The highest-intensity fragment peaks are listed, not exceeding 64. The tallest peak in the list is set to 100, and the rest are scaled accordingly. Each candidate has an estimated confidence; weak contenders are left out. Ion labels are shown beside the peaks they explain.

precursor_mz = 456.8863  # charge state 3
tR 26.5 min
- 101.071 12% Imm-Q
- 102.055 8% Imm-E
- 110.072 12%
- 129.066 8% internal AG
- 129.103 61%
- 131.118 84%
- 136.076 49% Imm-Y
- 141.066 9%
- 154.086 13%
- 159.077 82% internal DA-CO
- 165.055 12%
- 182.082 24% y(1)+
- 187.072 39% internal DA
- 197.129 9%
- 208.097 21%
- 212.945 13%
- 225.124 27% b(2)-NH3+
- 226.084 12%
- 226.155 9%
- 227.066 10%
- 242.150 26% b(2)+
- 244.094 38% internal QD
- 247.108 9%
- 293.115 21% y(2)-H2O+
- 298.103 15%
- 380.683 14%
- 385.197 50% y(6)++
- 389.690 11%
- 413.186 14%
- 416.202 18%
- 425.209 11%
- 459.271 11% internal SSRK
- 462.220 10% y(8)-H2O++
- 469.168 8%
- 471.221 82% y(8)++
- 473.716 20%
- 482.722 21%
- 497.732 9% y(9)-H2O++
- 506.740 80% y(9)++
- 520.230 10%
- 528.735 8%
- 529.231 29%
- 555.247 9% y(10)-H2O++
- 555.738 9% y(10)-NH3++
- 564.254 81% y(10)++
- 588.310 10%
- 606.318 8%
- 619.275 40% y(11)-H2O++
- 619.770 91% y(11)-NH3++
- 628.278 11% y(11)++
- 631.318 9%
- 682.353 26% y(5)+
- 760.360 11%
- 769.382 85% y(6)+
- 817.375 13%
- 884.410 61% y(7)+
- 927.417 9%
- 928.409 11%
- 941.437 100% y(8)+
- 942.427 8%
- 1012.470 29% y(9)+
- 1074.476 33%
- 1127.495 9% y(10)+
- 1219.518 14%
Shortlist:
* LQDAGDSSRKEY [99%]
Modifications: none
Chemical formula: C56H89N17O23
Theoretical neutral mass: 1367.6317 Da
Precursor mass error: +3.9 ppm
Matched intensity: 66%
Cleavages seen: 8 of 11
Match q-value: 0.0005
Species: Homo sapiens
Precursor neutral mass: 1367.637 Da
Order taken from the database: S8-E11

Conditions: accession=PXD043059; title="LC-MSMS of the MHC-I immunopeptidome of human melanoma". Sample species: Homo sapiens. Sample details: extract: MHC class I immunoprecipitated peptides. No protease was used to prepare these peptides. MS used: orbitrap.